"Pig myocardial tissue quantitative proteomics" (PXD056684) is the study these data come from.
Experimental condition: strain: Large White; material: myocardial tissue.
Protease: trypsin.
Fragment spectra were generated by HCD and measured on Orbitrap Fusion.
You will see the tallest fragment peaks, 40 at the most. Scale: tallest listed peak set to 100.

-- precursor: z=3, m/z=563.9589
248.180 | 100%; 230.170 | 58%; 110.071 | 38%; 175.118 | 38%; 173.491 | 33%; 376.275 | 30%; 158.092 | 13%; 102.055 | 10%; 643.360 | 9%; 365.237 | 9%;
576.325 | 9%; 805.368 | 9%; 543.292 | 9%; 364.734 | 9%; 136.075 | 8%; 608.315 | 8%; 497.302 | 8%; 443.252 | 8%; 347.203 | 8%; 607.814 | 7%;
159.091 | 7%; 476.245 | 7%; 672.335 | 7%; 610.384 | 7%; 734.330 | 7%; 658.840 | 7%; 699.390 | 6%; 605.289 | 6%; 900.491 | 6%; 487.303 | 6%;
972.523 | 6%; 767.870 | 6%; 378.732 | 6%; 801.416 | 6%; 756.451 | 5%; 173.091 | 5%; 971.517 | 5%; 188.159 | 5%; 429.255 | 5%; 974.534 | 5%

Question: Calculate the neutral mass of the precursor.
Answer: 1688.855 Da. Working: subtract the proton mass 1.00728 from the m/z, then multiply by 3.

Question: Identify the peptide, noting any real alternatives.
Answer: [TMT6plex]-RQLEEAEEEATR 99%

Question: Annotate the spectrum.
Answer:
* 230.170 = whole tag
* 175.118 = y1
* 158.092 = y1-NH3
* 102.055 = imm. E
* 805.368 = y7
* 543.292 = b7++
* 608.315 = b8++ M+1
* 497.302 = b2-NH3
* 443.252 = b5++
* 347.203 = y3
* 607.814 = b8++
* 476.245 = y4
* 672.335 = b9++
* 610.384 = b3-NH3
* 734.330 = y6
* 605.289 = y5
* 378.732 = b4++
* 756.451 = b4

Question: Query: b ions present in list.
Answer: b4, b5, b7, b8 and b9.